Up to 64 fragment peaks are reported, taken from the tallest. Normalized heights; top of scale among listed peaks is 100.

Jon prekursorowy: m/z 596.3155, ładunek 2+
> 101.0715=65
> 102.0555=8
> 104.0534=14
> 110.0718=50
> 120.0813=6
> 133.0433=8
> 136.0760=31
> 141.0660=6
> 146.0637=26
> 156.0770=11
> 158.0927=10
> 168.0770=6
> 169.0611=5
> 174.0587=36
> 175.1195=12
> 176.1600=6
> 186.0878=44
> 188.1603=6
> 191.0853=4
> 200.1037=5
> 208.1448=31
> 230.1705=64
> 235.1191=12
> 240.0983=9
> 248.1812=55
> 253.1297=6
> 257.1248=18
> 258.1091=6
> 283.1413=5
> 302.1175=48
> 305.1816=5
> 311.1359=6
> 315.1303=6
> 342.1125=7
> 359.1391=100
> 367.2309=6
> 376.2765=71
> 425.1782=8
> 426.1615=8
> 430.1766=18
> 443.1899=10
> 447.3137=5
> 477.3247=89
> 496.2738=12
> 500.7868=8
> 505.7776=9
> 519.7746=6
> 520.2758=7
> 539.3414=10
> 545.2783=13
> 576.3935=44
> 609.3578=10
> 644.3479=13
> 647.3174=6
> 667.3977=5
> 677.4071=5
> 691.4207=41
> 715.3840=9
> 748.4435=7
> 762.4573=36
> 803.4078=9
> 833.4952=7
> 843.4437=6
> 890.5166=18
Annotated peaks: 376.2765 y1+ +K(+229.16) | 477.3247 y2+ +T | 576.3935 y3+ +V | 691.4207 y4+ +D | 762.4573 y5+ +A | 833.4952 y6+ +A | 890.5166 y7+ +G | 174.0587 b1+ +(+42.01)-M | 302.1175 b2+ +Q | 359.1391 b3+ +G | 430.1766 b4+ +A | 500.7868 y8-H2O++ | 342.1125 b3-NH3+ | 146.0637 a1+ | 158.0927 internal-QG-CO | 186.0878 internal-QG | 200.1037 internal-GAA | 257.1248 internal-QGA | 258.1091 internal-AAD | 315.1303 internal-GAAD | 101.0715 immonium Q | 104.0534 immonium M | 230.1705 cleaved tag
What it could be:
- (+42.01)-MQGAADVTK(+229.16), probability 99%
Mods: acetylation on the N-terminus and a TMT 6/10/11-plex tag on K9 | Calculated mass: 1190.6168 Da | Error: -0.3 ppm | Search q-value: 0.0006 | From protein: Reticulon (RTN1, A0A669ECE7) | Species: Oreochromis niloticus

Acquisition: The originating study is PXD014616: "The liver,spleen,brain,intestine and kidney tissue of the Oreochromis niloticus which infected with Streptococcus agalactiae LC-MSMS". The sample analysed here came from Oreochromis niloticus niloticus. Conditions of this sample: fraction: 5. The digestion used trypsin. Fragmentation was carried out by HCD, with Q Exactive as the instrument.